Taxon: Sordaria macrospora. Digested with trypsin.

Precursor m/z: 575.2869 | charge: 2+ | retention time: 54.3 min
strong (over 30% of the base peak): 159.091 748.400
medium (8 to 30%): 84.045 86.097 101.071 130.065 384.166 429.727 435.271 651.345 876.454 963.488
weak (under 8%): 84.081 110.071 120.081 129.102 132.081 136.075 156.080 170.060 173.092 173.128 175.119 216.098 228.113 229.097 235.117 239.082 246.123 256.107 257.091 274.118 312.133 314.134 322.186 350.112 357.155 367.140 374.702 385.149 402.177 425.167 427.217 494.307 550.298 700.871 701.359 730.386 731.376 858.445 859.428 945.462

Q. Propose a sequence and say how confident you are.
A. WSQPTDLFR, 99%

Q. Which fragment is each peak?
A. 84.045 = immonium Q-NH3, 86.097 = immonium L/I, 101.071 = immonium Q, 120.081 = immonium F, 159.091 = immonium W, 175.119 = y1, 216.098 = SQ internal, 246.123 = a2, 256.107 = b2-H2O, 274.118 = b2, 314.134 = PTD internal, 322.186 = y2, 374.702 = y6 2+, 384.166 = b3-H2O, 385.149 = b3-NH3, 402.177 = b3, 427.217 = PTDL internal, 429.727 = y7-H2O 2+, 435.271 = y3, 550.298 = y4, 651.345 = y5, 730.386 = y6-H2O, 731.376 = y6-NH3, 748.400 = y6, 858.445 = y7-H2O, 859.428 = y7-NH3, 876.454 = y7, 963.488 = y8

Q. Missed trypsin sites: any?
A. No missed sites.